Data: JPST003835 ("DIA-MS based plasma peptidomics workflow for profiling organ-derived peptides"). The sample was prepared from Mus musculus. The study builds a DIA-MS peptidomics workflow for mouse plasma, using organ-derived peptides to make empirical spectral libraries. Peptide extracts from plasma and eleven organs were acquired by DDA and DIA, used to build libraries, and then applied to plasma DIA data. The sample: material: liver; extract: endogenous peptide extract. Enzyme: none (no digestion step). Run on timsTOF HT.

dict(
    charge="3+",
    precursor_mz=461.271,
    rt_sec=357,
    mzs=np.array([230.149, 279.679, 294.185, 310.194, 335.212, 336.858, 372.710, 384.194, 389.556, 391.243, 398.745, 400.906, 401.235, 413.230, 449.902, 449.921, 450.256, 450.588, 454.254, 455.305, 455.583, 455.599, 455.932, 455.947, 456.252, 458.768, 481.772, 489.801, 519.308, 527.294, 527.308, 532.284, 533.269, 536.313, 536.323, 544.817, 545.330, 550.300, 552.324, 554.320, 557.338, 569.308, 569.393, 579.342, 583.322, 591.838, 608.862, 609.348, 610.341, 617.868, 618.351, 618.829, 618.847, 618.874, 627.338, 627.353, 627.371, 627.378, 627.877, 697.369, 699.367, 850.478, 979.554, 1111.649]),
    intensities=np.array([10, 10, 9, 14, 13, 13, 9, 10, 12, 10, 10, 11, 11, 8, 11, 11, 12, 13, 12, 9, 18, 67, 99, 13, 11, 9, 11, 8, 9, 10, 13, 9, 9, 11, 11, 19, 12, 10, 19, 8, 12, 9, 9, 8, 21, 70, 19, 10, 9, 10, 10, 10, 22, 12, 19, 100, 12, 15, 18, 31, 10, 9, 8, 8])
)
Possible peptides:
  KAAGTKKQFQKF [confident, 99%]
Calculated mass: 1380.7878 Da
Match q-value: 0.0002
Observed mass: 1380.791 Da
Peaks accounted for:
294.185 y2
569.308 y4
697.369 y5
413.230 y6++
591.838 y10++
627.353 y11++
557.338 b6
544.817 b10++
608.862 b11++
583.322 y10-NH3++
618.351 y11-H2O++
618.847 y11-NH3++
398.745 b8-NH3++
455.599 parent-NH3+++
532.284 int KQFQ
455.932 parent-NH3+++ isotope